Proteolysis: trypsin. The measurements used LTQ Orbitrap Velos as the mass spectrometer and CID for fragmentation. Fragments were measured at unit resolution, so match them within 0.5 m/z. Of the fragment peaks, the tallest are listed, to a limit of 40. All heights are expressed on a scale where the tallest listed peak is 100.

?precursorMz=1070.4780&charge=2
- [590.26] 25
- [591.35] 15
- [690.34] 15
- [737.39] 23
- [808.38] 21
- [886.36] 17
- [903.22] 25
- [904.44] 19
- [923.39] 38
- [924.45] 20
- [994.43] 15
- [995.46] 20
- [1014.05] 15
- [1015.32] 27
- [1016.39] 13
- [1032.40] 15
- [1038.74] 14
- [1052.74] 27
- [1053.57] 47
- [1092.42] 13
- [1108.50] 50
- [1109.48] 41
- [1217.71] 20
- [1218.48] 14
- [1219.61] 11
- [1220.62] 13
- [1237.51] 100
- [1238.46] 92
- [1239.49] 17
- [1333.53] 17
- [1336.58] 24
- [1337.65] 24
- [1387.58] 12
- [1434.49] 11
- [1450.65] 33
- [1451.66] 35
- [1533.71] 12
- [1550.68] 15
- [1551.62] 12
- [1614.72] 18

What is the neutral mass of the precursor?
It comes to 2138.941 Da, via (m/z − 1.00728) × 2.

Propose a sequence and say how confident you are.
#1 FDYTYNVENADAFSQEVK, 0.99

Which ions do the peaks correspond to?
y5 590.26, b5 690.34, y6 737.39, y7 808.38, b7-17 886.36, b7 903.22, y8 923.39, y8 13C 924.45, y9 994.43, b8-17 1015.32, b8-17 13C 1016.39, b8 1032.40, y10 1108.50, y10 13C 1109.48, y11 1237.51, y11 13C 1238.46, y12 1336.58, y12 13C 1337.65, y13 1450.65, y13 13C 1451.66, b13 1550.68, b13 13C 1551.62

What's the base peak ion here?
m/z 1237.51, ion y11, the last 11 residues (ENADAFSQEVK), charge 1+.

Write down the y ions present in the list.
y5, y6, y7, y8, y9, y10, y11, y12 and y13.

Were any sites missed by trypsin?
Missed sites: 0.